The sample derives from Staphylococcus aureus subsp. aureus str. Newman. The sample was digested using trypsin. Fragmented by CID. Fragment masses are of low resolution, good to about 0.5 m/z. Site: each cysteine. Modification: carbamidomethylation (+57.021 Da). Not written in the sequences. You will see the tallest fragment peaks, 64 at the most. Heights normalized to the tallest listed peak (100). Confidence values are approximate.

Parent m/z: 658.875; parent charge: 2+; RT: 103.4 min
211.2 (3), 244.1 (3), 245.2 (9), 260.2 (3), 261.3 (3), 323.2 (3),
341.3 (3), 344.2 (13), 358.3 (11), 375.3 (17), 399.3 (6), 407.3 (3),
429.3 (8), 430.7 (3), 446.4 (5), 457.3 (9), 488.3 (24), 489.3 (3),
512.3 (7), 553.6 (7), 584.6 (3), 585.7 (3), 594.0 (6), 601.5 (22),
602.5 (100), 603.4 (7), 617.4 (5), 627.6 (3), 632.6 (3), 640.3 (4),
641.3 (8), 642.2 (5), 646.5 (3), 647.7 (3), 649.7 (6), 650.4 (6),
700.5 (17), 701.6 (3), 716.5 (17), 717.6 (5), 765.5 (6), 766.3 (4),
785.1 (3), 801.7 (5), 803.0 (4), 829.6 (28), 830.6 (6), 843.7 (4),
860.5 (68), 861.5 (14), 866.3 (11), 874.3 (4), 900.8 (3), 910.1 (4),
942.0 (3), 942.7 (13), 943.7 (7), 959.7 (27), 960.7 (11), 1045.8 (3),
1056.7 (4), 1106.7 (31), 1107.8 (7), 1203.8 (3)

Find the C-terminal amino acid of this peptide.
Lysine, i.e. K.

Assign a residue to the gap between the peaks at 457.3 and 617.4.
Gap of 160.1 observed, consistent with residue mass 160.0 for cysteine (C) with carbamidomethylation.

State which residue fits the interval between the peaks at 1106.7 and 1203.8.
Spacing 97.1 -> proline (P), residue mass 97.1.

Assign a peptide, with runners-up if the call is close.
LPFVCVIINNK
How sure: 0.99

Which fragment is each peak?
211.2 is b2 | 244.1 is y2-NH3 | 261.3 is y2 | 358.3 is b3 | 375.3 is y3 | 429.3 is a4 | 457.3 is b4 | 488.3 is y4 | 489.3 is y4 M+1 | 601.5 is y5 | 602.5 is y10++ | 617.4 is b5 | 700.5 is y6 | 701.6 is y6 M+1 | 716.5 is b6 | 717.6 is b6 M+1 | 829.6 is b7 | 830.6 is b7 M+1 | 860.5 is y7 | 861.5 is y7 M+1 | 942.7 is b8 | 943.7 is b8 M+1 | 959.7 is y8 | 960.7 is y8 M+1 | 1056.7 is b9 | 1106.7 is y9 | 1107.8 is y9 M+1 | 1203.8 is y10

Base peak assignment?
The identity of the m/z 602.5 peak is y10++: the last 10 residues (PFVCVIINNK), charge 2+.

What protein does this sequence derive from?
2-oxoisovalerate dehydrogenase subunit alpha (NWMN_1423, A0A0H3K8A9), residues 171 to 181.

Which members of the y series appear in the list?
y2, y3, y4, y5, y6, y7, y8, y9 and y10.

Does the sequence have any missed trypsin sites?
Missed sites: 0.